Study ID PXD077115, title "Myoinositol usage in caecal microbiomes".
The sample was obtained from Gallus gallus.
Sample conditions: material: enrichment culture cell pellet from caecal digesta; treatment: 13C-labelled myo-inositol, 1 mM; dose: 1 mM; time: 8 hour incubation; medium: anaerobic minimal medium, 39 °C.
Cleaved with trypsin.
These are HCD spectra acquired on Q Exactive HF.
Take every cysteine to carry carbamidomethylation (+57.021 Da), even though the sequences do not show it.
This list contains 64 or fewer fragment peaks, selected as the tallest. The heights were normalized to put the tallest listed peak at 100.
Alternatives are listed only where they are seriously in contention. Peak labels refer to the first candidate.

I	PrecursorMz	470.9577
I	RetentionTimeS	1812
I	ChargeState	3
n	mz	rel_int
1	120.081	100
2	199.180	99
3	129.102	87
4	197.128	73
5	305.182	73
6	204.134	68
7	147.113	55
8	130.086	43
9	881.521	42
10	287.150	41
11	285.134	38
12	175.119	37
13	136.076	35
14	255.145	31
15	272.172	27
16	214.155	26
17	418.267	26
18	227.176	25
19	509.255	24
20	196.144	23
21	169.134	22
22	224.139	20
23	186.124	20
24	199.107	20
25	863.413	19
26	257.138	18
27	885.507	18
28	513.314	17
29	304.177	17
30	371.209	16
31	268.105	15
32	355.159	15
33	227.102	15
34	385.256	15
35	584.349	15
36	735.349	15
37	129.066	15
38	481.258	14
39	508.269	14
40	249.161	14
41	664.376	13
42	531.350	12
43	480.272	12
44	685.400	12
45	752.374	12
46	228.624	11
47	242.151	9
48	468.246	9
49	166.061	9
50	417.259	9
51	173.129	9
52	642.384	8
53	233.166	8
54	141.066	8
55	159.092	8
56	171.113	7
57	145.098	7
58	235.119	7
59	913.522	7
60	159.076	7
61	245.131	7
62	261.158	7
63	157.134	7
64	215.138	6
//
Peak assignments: 175.119 [y1+] | 272.172 [y2+] | 385.256 [y3+] | 513.314 [y4+] | 584.349 [y5+] | 685.400 [y6+] | 881.521 [y8+] | 227.176 [b2+] | 255.145 [y2-NH3+] | 199.180 [a2+] | 417.259 [internal-LFR] | 120.081 [Imm-F]
Assignment: ILFRPVTAQLPR [firm]
Modified residues: none
Elemental formula: C66H111N19O15
Theoretical neutral mass: 1409.8507 Da
Error: +0.4 ppm
Cleavages seen: 8 of 11
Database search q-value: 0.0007